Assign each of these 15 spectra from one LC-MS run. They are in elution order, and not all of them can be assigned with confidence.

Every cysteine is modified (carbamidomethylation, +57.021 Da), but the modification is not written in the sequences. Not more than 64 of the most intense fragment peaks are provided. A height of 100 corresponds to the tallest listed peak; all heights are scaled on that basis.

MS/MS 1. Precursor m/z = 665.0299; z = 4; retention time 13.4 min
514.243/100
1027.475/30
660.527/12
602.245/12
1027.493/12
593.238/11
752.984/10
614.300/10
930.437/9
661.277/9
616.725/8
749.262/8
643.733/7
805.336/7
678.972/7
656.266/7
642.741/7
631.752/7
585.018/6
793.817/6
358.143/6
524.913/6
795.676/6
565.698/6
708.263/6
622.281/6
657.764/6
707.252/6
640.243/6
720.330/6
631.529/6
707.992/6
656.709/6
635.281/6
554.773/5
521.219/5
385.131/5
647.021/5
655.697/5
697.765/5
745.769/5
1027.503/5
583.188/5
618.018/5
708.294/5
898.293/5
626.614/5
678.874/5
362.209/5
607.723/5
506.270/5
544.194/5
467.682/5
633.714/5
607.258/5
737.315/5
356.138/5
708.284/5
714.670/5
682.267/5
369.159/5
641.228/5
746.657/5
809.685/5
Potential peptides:
1. GNTES(+79.97)KTDGDDTETVPSEQSHASGK (confidence 45%)
2. GNTESKT(+79.97)DGDDTETVPSEQSHASGK (confidence 20%)
3. GNT(+79.97)ESKTDGDDTETVPSEQSHASGK (confidence 15%)
4. GNTESKTDGDDT(+79.97)ETVPSEQSHASGK (confidence 10%)
These differ only in where the modification sits.
Measured neutral mass: 2656.090 Da
Explained peaks for the leading candidate:
y4+ 362.209
b4-NH3+ 385.131
y10++ 514.243
y15+++ 524.913
y11-H2O++ 554.773
b12-H3PO4++ 602.245
y12++ 614.300
prec-H2O++++ 660.527
b13-NH3++ 707.252
y14-H2O++ 720.330
y22+++ 795.676
y9+ 930.437
y10+ 1027.475

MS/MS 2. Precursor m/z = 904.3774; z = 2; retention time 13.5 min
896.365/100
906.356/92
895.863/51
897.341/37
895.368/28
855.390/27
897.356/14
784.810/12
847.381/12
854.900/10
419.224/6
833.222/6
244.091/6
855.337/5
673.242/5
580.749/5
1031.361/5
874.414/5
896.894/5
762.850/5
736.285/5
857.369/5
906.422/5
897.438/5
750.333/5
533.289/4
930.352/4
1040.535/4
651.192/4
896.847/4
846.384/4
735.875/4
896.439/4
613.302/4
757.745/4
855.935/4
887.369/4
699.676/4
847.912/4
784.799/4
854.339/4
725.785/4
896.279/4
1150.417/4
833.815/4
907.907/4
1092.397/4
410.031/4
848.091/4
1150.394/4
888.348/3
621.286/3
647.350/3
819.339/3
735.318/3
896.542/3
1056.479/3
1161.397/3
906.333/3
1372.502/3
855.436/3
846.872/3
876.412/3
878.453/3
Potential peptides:
1. QINYKEDS(+79.97)ESDGSQK (confidence 85%)
Calculated monoisotopic mass: 1806.7309 Da
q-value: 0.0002
Measured neutral mass: 1806.740 Da
Explained peaks:
y4+ 419.224
y6+ 621.286
b5+ 647.350
y7+ 750.333
y8-H3PO4+ 819.339
prec-H3PO4++ 855.390
prec-H2O++ 895.368
prec-NH3++ 895.863
prec-NH3++ iso1 896.365
y10+ 1161.397
b11-NH3+ 1372.502

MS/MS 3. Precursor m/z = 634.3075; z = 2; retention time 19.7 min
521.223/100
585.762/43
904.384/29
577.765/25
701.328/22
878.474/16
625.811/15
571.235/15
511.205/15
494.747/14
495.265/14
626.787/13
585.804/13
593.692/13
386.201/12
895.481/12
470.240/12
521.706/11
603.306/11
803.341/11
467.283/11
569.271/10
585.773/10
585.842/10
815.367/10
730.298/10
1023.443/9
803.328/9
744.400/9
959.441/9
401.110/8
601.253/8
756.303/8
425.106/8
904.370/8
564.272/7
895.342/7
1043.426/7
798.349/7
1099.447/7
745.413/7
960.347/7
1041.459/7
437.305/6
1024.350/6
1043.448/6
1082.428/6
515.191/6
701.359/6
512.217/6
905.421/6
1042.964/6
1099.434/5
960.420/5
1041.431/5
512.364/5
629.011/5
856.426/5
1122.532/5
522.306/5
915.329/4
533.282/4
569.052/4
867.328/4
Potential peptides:
1. ILHTGENLY(+79.97)K (confidence 50%)
2. IIHTGENLY(+79.97)K (confidence 50%)
The I/L forms fit the peaks equally well.
Measured neutral mass: 1266.600 Da
Explained peaks for the leading candidate:
y8-H2O++ 512.217
y8++ 521.223
b5+ 522.306
y9++ 577.765
y6+ 803.328
b8+ 878.474
y7+ 904.384
y8-H2O+ 1023.443
y8+ 1041.431

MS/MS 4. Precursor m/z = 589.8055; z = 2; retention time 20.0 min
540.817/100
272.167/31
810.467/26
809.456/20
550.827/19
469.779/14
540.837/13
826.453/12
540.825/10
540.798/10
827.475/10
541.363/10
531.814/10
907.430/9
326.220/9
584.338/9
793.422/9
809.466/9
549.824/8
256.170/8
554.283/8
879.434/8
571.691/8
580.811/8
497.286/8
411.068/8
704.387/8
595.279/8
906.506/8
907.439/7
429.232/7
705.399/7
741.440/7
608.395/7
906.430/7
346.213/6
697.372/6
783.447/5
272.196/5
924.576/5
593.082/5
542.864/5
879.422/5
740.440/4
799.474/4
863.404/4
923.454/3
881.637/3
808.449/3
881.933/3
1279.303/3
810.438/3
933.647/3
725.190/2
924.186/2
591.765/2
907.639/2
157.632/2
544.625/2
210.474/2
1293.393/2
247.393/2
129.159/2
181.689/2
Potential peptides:
1. AAISQLRS(+79.97)PR (confidence 99%)
Calculated monoisotopic mass: 1177.5969 Da
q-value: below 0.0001
Measured neutral mass: 1177.596 Da
Explained peaks:
b3+ 256.170
y2+ 272.167
y8-H3PO4++ 469.779
y4-H3PO4+ 497.286
prec-H3PO4++ 540.817
y9++ 554.283
prec-H2O++ 580.811
b6+ 584.338
y4+ 595.279
b7+ 740.440
b8-H3PO4+ 809.466
y7-NH3+ 906.430
b9-H3PO4+ 906.506
b8+ 907.439
y7+ 923.454

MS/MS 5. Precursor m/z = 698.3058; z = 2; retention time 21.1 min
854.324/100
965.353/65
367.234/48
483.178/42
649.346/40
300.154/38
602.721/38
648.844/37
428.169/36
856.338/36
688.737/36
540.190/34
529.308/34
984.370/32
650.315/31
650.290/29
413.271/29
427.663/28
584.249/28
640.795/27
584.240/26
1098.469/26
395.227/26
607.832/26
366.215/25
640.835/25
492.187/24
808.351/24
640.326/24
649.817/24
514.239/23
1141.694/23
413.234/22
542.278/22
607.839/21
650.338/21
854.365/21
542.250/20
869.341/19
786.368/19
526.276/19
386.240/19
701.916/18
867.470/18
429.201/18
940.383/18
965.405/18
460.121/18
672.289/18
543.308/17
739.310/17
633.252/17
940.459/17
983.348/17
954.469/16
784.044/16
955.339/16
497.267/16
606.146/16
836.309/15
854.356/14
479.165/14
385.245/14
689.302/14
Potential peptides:
1. LDAIEPY(+79.97)HSDR (confidence 98%)
Calculated monoisotopic mass: 1394.5868 Da
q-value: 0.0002
Measured neutral mass: 1394.597 Da
Explained peaks:
b3+ 300.154
a4+ 385.245
b4-H2O+ 395.227
b4+ 413.234
y6++ 427.663
y7-H2O++ 483.178
y7++ 492.187
y4+ 514.239
b5+ 542.278
y9++ 584.249
y10-NH3++ 633.252
prec-H2O++ 689.302
y6-H2O+ 836.309
y6+ 854.324
y7-H2O+ 965.353
y7+ 983.348

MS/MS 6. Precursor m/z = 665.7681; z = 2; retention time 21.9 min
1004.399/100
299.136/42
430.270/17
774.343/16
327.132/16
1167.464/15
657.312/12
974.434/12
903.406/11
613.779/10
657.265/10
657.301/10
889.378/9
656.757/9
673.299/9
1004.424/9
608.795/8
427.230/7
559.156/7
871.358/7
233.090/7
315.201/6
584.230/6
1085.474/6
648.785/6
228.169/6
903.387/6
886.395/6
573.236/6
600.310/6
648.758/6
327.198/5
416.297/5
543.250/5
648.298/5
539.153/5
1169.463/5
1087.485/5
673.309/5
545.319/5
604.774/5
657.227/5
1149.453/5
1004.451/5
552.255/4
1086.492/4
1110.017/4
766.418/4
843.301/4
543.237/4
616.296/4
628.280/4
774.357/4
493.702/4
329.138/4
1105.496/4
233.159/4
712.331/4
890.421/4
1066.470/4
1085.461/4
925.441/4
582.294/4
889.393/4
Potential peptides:
1. YYDDTY(+79.97)PSVK (confidence 99%)
Calculated monoisotopic mass: 1329.5166 Da
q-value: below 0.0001
Measured neutral mass: 1329.522 Da
Explained peaks:
y2-H2O+ 228.169
a2+ 299.136
y3-H2O+ 315.201
b2+ 327.132
y4+ 430.270
y8-H2O++ 493.702
y9++ 584.230
prec-H2O++ 656.757
prec-NH3++ 657.265
y5+ 673.299
y6+ 774.343
y7-H2O+ 871.358
y7+ 889.378
y8+ 1004.399
y9-H2O+ 1149.453
y9+ 1167.464

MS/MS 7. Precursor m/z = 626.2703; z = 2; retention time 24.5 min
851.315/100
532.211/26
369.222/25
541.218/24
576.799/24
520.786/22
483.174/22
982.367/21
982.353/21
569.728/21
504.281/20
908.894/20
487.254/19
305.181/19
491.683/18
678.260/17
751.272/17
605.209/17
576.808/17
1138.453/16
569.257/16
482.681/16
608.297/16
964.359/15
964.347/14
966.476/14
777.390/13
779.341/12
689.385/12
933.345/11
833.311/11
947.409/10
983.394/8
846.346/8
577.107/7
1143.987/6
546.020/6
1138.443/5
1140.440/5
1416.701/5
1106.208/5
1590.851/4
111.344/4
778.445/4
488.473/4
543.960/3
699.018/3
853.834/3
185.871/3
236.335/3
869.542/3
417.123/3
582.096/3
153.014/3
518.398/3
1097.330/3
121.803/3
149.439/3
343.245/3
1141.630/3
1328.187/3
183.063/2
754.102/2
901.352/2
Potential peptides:
1. LGVMTY(+79.97)SDTGK (confidence 85%)
Calculated monoisotopic mass: 1250.5254 Da
Measured neutral mass: 1250.526 Da
Explained peaks:
y3+ 305.181
y8-H2O++ 482.681
y8-NH3++ 483.174
y8++ 491.683
y9-H2O++ 532.211
y9++ 541.218
y10++ 569.728
y7-H2O+ 833.311
y7+ 851.315
y8-H2O+ 964.347
y8+ 982.353
y10+ 1138.453

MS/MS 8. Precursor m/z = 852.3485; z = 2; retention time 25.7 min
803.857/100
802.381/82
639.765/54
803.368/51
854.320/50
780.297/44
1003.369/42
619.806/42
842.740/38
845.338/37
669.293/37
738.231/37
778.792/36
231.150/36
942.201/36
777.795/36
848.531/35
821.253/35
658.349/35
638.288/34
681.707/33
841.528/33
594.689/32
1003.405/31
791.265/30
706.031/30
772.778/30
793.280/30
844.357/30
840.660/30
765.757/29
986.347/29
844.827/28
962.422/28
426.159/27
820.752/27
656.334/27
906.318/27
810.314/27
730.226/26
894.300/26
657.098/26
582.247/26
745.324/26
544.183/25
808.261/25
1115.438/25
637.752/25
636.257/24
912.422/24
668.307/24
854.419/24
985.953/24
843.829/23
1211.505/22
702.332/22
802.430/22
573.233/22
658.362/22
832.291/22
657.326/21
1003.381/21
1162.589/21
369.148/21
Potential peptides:
1. (-17.03)-QQEGFKPNY(+79.97)MENR (confidence 90%)
Calculated monoisotopic mass: 1702.6811 Da
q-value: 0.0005
Measured neutral mass: 1702.682 Da
Explained peaks:
b4+ 426.159
b5+ 573.233
y9++ 639.765
prec-H3PO4++ 803.368
prec-NH3++ 843.829
y6+ 906.318
b8+ 912.422
y7-NH3+ 986.347
y7+ 1003.369

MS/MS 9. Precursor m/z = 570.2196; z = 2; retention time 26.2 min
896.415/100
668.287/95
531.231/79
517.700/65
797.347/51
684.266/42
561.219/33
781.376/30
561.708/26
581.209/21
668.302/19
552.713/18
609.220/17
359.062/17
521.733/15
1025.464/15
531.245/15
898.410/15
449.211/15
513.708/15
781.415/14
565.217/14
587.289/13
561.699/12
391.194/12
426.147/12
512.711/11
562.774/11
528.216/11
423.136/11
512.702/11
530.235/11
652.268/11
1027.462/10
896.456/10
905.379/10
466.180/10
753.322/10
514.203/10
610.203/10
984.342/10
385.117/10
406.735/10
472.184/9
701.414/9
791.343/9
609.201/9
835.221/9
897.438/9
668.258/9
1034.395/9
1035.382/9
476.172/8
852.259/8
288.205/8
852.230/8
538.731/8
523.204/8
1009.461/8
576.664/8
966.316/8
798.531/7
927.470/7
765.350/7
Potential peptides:
1. DY(+79.97)LHY(+79.97)IR (confidence 99%)
Calculated monoisotopic mass: 1138.4250 Da
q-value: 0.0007
Measured neutral mass: 1138.425 Da
Explained peaks:
y2+ 288.205
b2+ 359.062
y5++ 391.194
y6++ 512.711
y3-NH3+ 514.203
y3+ 531.231
prec-H2O++ 561.219
prec-NH3++ 561.708
a4+ 581.209
b4+ 609.201
y4+ 668.287
y5+ 781.376
b5+ 852.230

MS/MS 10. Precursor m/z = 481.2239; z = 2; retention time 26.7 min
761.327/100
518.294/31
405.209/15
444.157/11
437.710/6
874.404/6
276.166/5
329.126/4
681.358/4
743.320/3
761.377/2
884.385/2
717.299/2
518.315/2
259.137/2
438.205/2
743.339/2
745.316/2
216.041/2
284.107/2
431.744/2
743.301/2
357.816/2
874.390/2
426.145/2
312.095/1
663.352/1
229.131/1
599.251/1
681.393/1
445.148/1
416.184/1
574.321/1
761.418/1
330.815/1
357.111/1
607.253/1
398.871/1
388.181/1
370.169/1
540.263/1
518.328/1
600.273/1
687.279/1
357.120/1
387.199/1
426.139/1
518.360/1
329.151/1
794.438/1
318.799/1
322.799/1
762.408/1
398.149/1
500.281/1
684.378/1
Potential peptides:
1. SLY(+79.97)LETR (confidence 99%)
Calculated monoisotopic mass: 960.4318 Da
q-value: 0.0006
Measured neutral mass: 960.433 Da
Explained peaks:
imm. Y(ph) 216.041
y2-NH3+ 259.137
y2+ 276.166
int. LY(+79.97)-CO 329.126
int. LY(+79.97) 357.120
y3-H2O+ 387.199
y3-NH3+ 388.181
y3+ 405.209
b3-H2O+ 426.145
y6++ 437.710
b3+ 444.157
y4-H2O+ 500.281
y4+ 518.294
int. LY(+79.97)LE 599.251
y5-H2O+ 743.320
y5+ 761.327
y6+ 874.404

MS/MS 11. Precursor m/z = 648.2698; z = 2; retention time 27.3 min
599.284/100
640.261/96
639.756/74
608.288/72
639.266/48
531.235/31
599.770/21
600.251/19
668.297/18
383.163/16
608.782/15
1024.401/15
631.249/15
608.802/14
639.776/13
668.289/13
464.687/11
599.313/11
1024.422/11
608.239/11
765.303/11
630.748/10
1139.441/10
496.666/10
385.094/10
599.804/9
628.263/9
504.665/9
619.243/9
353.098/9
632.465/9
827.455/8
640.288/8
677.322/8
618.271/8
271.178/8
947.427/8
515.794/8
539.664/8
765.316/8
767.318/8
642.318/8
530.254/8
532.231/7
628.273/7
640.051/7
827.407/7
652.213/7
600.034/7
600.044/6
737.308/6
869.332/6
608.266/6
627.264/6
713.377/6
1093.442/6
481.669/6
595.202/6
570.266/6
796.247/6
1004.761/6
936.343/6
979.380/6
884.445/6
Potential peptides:
1. RDY(+79.97)LHY(+79.97)IR (confidence 98%)
Calculated monoisotopic mass: 1294.5261 Da
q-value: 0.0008
Measured neutral mass: 1294.525 Da
Explained peaks:
y2-NH3+ 271.178
b5++ 383.163
b6++ 504.665
y3+ 531.235
prec-H3PO4++ 599.284
prec-H2O++ 639.266
prec-NH3++ 639.756
prec-NH3++ iso1 640.261
y4+ 668.289
a5+ 737.308
b5+ 765.303
y6+ 1024.401
y7+ 1139.441

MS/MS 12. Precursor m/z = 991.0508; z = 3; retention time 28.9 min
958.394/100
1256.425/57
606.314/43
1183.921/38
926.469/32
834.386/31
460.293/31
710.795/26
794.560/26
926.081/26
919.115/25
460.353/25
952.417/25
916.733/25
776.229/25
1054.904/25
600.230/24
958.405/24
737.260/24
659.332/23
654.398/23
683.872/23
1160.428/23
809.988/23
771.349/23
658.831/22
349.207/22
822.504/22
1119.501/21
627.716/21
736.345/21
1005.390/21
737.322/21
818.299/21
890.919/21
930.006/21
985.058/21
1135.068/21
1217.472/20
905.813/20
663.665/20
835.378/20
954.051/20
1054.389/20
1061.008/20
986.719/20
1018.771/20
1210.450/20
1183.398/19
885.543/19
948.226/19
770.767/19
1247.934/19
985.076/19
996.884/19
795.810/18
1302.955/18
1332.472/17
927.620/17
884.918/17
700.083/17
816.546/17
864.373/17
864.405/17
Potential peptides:
1. ALFKPPEDSQDDES(+79.97)DS(+79.97)DAEEEQTTK (confidence 40%)
2. ALFKPPEDS(+79.97)QDDESDS(+79.97)DAEEEQTTK (confidence 35%)
3. ALFKPPEDS(+79.97)QDDES(+79.97)DSDAEEEQTTK (confidence 10%)
These differ only in where the modification sits.
Measured neutral mass: 2970.131 Da
Explained peaks for the leading candidate:
y3+ 349.207
b4+ 460.293
y10-H2O++ 600.230
y5+ 606.314
b6+ 654.398
b14-H3PO4++ 771.349
y7+ 864.405
prec-H3PO4+++ 958.394
prec-H2O+++ 985.058
b18-H3PO4++ 1005.390
b18++ 1054.389
y10-H3PO4+ 1119.501
b20++ 1183.398
y10+ 1217.472
b21++ 1247.934
y21++ 1256.425
b22-H2O++ 1302.955
y11+ 1332.472

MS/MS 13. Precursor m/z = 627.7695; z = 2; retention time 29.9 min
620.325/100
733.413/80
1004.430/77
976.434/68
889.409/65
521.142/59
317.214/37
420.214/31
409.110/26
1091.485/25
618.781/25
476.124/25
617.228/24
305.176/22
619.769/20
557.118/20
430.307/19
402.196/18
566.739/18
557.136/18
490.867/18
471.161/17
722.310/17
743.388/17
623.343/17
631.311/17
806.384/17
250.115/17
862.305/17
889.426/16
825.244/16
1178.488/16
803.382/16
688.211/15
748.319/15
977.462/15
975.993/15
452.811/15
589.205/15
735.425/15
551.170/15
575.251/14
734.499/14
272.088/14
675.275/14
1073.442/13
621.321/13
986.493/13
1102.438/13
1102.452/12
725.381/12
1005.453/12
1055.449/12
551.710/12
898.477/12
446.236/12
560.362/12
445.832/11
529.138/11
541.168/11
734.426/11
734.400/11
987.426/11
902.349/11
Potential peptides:
1. SYDSY(+79.97)EILGK (confidence 85%)
Calculated monoisotopic mass: 1253.5217 Da
Measured neutral mass: 1253.524 Da
Explained peaks:
y3+ 317.214
y4+ 430.307
y9-H2O++ 575.251
b6+ 825.244
y7+ 889.409
y8-NH3+ 987.426
y8+ 1004.430

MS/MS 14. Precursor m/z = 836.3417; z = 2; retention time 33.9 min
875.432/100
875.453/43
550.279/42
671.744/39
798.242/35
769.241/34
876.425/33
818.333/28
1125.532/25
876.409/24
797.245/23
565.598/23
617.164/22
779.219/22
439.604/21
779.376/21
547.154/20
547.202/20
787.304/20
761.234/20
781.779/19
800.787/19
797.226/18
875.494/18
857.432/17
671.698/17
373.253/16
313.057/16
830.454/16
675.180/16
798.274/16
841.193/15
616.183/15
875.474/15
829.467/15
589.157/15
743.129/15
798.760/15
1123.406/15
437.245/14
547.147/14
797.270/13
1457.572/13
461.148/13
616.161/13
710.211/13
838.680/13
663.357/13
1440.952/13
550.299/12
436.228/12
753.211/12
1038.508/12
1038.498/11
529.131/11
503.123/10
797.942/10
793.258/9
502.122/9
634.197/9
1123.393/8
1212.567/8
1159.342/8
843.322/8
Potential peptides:
1. SEY(+79.97)SSYPDINFNR (confidence 90%)
2. S(+79.97)EYSSYPDINFNR (confidence 5%)
These differ only in where the modification sits.
Calculated monoisotopic mass: 1670.6614 Da
Measured neutral mass: 1670.669 Da
Explained peaks for the leading candidate:
y3+ 436.228
b4-H2O+ 529.131
b4+ 547.147
y4+ 550.279
b5-H2O+ 616.161
y5+ 663.357
a6+ 769.241
b6-H2O+ 779.219
b6+ 797.245
y7-H2O+ 857.432
y7+ 875.432
y8+ 1038.498
y9+ 1125.532
y10+ 1212.567

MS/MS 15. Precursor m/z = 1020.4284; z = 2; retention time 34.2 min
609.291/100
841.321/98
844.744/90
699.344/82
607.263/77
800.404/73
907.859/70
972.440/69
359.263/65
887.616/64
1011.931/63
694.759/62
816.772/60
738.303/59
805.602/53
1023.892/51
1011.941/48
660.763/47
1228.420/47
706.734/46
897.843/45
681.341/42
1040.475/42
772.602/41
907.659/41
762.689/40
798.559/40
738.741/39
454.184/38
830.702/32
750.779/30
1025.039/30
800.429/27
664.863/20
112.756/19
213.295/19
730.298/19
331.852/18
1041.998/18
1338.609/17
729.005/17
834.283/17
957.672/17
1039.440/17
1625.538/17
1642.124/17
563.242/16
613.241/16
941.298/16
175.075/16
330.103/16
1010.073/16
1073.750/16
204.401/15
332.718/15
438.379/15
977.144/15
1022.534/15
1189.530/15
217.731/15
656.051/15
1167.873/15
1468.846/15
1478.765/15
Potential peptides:
1. IIY(+79.97)HMDEEETPY(+79.97)LVK (confidence 90%)
Calculated monoisotopic mass: 2038.8400 Da
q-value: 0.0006
Measured neutral mass: 2038.842 Da
Explained peaks:
y3+ 359.263
b4+ 607.263
y5+ 699.344
b5+ 738.303
y6+ 800.404
b13++ 897.843
prec-NH3++ 1011.931
y8-H2O+ 1040.475

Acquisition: The biological source of the sample is Homo sapiens. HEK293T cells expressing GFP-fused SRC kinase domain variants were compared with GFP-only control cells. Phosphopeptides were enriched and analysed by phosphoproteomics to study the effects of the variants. Conditions of this sample: strain: HEK293T; material: cell lysate; extract: TiO2 phosphopeptide enrichment. The digestion used trypsin.